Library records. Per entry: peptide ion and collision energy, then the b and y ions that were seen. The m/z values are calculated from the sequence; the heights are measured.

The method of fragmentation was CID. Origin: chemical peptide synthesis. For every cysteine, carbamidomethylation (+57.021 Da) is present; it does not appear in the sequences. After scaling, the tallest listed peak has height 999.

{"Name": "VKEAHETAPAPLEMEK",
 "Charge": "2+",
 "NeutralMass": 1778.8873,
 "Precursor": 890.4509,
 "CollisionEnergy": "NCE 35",
 "m_z": [276.155,357.213,407.196,428.250,482.248,493.255,536.238,543.779,565.309,566.293,608.300,649.323,676.829,687.357,694.352,712.348,746.375,752.877,776.869,795.400,817.398,817.412,840.917,866.437,914.465,963.489,985.502,1034.526,1086.550,1131.579,1215.593,1244.663,1352.651,1373.706,1423.689,1504.746,1552.731,1633.789],
 "intensity": [7,58,105,32,9,6,69,7,155,44,14,24,127,83,307,125,465,79,294,224,359,359,73,680,999,19,332,357,548,12,417,101,280,146,144,92,40,37],
 "ion": ["y2","b3","y3","b4","b9++","y9++","y4","y10++","b5","b11++","y11++","y5","y12++","b13++","b6","y13++","y6","b14++","y14++","b7","b15++","y7","y15++","b8","y8","b9","y9","b10","y10","b11","y11","b12","y12","b13","y13","b14","y14","b15"]}

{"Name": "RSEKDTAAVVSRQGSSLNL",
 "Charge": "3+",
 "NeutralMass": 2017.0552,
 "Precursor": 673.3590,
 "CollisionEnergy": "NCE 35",
 "m_z": [244.140,246.145,251.143,308.656,359.180,359.229,373.183,394.698,430.217,437.741,446.261,479.751,481.257,501.278,529.285,530.791,533.293,572.801,590.314,615.844,616.305,650.852,714.881,717.353,718.373,743.392,759.400,786.908,823.447,830.424,859.427,874.474,886.966,887.968,931.484,943.988,958.495,961.506,1057.564,1060.575,1144.596,1159.643,1230.680],
 "intensity": [12,56,1,4,27,27,14,11,34,9,22,156,19,21,163,24,34,66,57,60,70,231,199,18,44,191,15,161,19,193,24,49,999,192,15,106,27,105,11,61,4,14,4],
 "ion": ["b2","y2","b4++","b5++","b6++","y3","b3","b7++","b8++","y8++","y4","b9++","y9++","b4","b10++","y10++","y5","b11++","y6","y12++","b5","b12++","b13++","b6","y7","b14++","y15++","b15++","y16++","b16++","b8","y8","b17++","y17++","y18++","b18++","b9","y9","b10","y10","b11","y11","y12"]}

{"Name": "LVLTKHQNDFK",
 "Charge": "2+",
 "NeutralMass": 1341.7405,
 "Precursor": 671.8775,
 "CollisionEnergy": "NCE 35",
 "m_z": [213.160,278.197,294.181,326.158,326.244,409.208,427.292,458.735,509.259,523.251,525.291,555.386,565.801,598.825,615.336,651.310,692.445,788.369,820.504,916.464,934.547,1017.511,1049.574,1130.595,1196.642,1229.664],
 "intensity": [78,19,327,54,54,67,167,55,156,96,44,113,560,298,286,236,22,999,64,176,47,185,536,148,143,2],
 "ion": ["b2","b5++","y2","y5++","b3","y3","b4","y7++","y8++","y4","b9++","b5","y9++","b10++","y10++","y5","b6","y6","b7","y7","b8","y8","b9","y9","b10","y10"]}

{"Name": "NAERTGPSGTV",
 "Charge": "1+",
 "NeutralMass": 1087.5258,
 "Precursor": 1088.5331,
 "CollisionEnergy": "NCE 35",
 "m_z": [315.130,460.240,471.231,517.262,572.279,618.309,629.300,726.353,774.410,813.385,870.406,903.453,971.454,974.490],
 "intensity": [12,92,157,126,80,75,42,15,999,71,72,87,216,124],
 "ion": ["b3","y5","b4","y6","b5","y7","b6","b7","y8","b8","b9","y9","b10","y10"]}

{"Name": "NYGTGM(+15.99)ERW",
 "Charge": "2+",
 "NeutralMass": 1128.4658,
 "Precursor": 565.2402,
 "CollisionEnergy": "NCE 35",
 "m_z": [205.097,278.114,319.142,335.135,361.198,398.176,426.687,436.183,463.195,490.241,493.204,508.219,637.276,640.240,694.298,769.282,795.345,852.367,925.383,1015.430],
 "intensity": [84,312,7,75,90,19,47,147,114,69,25,232,39,25,271,13,175,999,132,5],
 "ion": ["y1","b2","y4++","b3","y2","y6++","y7++","b4","b8++","y3","b5","y8++","y4","b6","y5","b7","y6","y7","b8","y8"]}

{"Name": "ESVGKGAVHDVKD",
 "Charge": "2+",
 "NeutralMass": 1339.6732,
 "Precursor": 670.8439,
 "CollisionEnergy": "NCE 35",
 "m_z": [262.140,316.150,361.208,373.172,392.203,420.714,476.235,484.762,490.743,501.267,513.272,540.278,562.807,604.325,606.323,613.294,712.362,728.394,783.400,840.421,865.453,968.516,980.480,1025.537,1079.548,1124.606],
 "intensity": [143,16,436,12,94,36,135,70,193,67,148,291,118,999,220,588,54,114,84,381,110,45,542,166,192,16],
 "ion": ["y2","b3","y3","b4","y7++","y8++","y4","y9++","b10++","b5","y10++","b11++","y11++","b12++","y12++","y5","y6","b8","y7","y8","b9","y9","b10","y10","b11","y11"]}

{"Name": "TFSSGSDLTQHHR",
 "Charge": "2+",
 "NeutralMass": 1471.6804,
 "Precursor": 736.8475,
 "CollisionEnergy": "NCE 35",
 "m_z": [249.123,312.178,336.155,396.217,423.187,449.237,453.731,480.209,497.247,525.757,567.241,569.273,577.295,581.262,612.789,649.792,678.343,682.268,686.324,791.427,795.352,896.400,906.454,993.486,1024.458,1050.508,1137.540,1161.517,1224.572,1298.576],
 "intensity": [45,253,26,17,16,296,10,21,37,73,21,308,216,16,999,11,392,183,80,519,44,33,172,131,36,198,110,209,190,169],
 "ion": ["b2","y2","b3","y6++","b4","y3","y7++","b5","y8++","y9++","b6","y10++","y4","b11++","y11++","b12++","y5","b7","y12++","y6","b8","b9","y7","y8","b10","y9","y10","b11","y11","b12"]}

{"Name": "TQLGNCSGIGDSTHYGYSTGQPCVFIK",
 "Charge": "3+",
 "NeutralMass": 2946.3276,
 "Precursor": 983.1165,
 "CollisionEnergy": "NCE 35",
 "m_z": [343.198,382.212,400.219,407.265,446.241,474.752,506.334,514.262,525.276,568.792,650.324,666.364,674.293,678.834,714.812,760.366,761.325,763.417,796.344,818.346,824.855,828.896,879.419,891.476,922.935,931.430,948.497,949.902,988.452,1000.426,1008.960,1028.937,1049.545,1065.502,1092.966,1094.012,1103.479,1136.577,1137.528,1141.493,1190.511,1217.544,1221.508,1271.042,1274.565,1291.558,1299.640,1303.076,1356.662,1359.618,1401.118,1428.617,1519.725,1591.681,1811.765,1844.864],
 "intensity": [21,5,7,38,3,4,8,24,7,3,11,20,25,12,17,23,35,254,44,22,31,35,39,39,169,76,143,89,4,45,351,32,75,85,146,208,51,124,317,5,10,216,21,26,125,9,24,825,70,999,55,12,32,4,3,14],
 "ion": ["b3","y6++","b4","y3","y7++","y8++","y4","b5","y9++","y10++","y11++","y5","b6","y12++","b14++","y13++","b7","y6","b15++","b8","b16++","y14++","y15++","y7","y16++","b9","y8","b18++","b10","b19++","y18++","b20++","y9","y19++","b21++","y20++","b11","y10","y21++","b22++","b12","y22++","b23++","b24++","y23++","b13","y11","y24++","y12","y25++","b26++","b14","y13","b15","b17","y16"]}

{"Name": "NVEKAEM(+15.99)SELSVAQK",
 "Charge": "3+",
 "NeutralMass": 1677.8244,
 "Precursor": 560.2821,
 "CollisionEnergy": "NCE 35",
 "m_z": [214.119,223.142,236.132,266.658,271.650,275.171,323.200,336.172,343.161,346.208,387.721,409.689,431.237,445.277,453.205,471.256,504.755,517.727,532.309,542.293,569.276,574.269,617.785,645.393,667.319,668.842,671.336,702.837,733.364,766.867,774.436,782.898,818.371,861.468,905.403,1008.503,1034.446,1137.546,1147.530,1208.583,1234.562],
 "intensity": [105,2,1,2,1,8,21,1,18,59,6,29,17,47,16,6,20,126,180,33,2,46,40,216,6,42,16,23,999,33,28,27,15,35,9,2,34,1,3,1,1],
 "ion": ["b2","y4++","b4++","y5++","b5++","y2","y6++","b6++","b3","y3","y7++","b7++","y8++","y4","b8++","b4","y9++","b9++","y5","b5","y10++","b10++","b11++","y6","b12++","y12++","b6","b13++","y13++","b14++","y7","y14++","b7","y8","b8","y9","b9","y10","b10","y11","b11"]}

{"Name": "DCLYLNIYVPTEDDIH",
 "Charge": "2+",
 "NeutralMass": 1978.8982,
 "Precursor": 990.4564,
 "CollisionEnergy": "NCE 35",
 "m_z": [276.065,384.188,389.149,463.217,499.215,544.748,552.212,601.290,628.257,658.312,665.296,714.854,729.305,779.339,796.386,826.358,852.928,892.423,925.426,1055.487,1088.490,1154.555,1201.573,1251.608,1315.616,1352.656,1428.701,1481.698,1591.764,1596.725,1704.848,1711.752,1824.836],
 "intensity": [1,4,15,1,13,2,45,4,11,3,31,6,12,23,7,999,14,203,255,92,319,380,60,9,92,4,57,5,17,3,1,3,10],
 "ion": ["b2","y3","b3","y8++","y4","y9++","b4","y10++","y5","y11++","b5","y12++","y6","b6","y13++","y7","y14++","b7","y8","b8","y9","b9","y10","b10","y11","b11","y12","b12","y13","b13","y14","b14","b15"]}

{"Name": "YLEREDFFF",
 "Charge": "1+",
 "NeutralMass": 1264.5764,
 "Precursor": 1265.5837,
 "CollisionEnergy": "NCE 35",
 "m_z": [406.197,460.223,562.298,575.250,691.341,704.293,806.368,860.394,953.436,989.436,1100.505,1102.520],
 "intensity": [8,2,88,1,74,2,999,300,136,42,252,20],
 "ion": ["b3","y3","b4","y4","b5","y5","b6","y6","b7","y7","b8","y8"]}

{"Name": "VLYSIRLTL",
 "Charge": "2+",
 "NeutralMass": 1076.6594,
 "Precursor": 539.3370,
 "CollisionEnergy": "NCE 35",
 "m_z": [213.160,233.150,308.213,346.234,366.724,376.223,423.266,433.261,463.255,473.790,489.803,502.335,576.339,615.419,702.451,732.440,845.524,865.514,946.572,978.598],
 "intensity": [265,51,1,31,2,100,7,310,53,446,37,180,30,126,327,80,103,999,102,21],
 "ion": ["b2","y2","y5++","y3","b6++","b3","b7++","y7++","b4","b8++","y8++","y4","b5","y5","y6","b6","b7","y7","b8","y8"]}

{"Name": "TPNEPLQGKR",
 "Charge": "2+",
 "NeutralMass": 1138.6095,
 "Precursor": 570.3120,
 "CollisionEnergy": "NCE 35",
 "m_z": [175.119,199.108,301.193,303.214,313.151,349.719,360.235,414.240,442.193,471.262,483.256,488.294,519.788,539.246,601.378,652.330,698.431,780.389,827.473,837.410,941.516,965.505,1038.569],
 "intensity": [56,61,5,5,28,111,109,84,319,516,6,69,522,89,24,22,999,41,215,9,158,114,3],
 "ion": ["y1","b2","y5++","y2","b3","y6++","y3","y7++","b4","y8++","b9++","y4","y9++","b5","y5","b6","y6","b7","y7","b8","y8","b9","y9"]}

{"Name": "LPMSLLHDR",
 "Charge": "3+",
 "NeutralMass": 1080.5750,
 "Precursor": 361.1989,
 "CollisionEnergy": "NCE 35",
 "m_z": [175.119,211.144,214.106,270.648,290.146,327.190,342.185,370.706,396.725,427.205,429.217,436.226,484.753,540.289,542.301,653.373,655.385,740.405,871.445],
 "intensity": [25,43,27,9,16,7,3,43,8,59,12,353,999,17,23,7,5,25,2],
 "ion": ["y1","b2","y3++","y4++","y2","y5++","b3","y6++","b7++","y3","b4","y7++","y8++","y4","b5","y5","b6","y6","y7"]}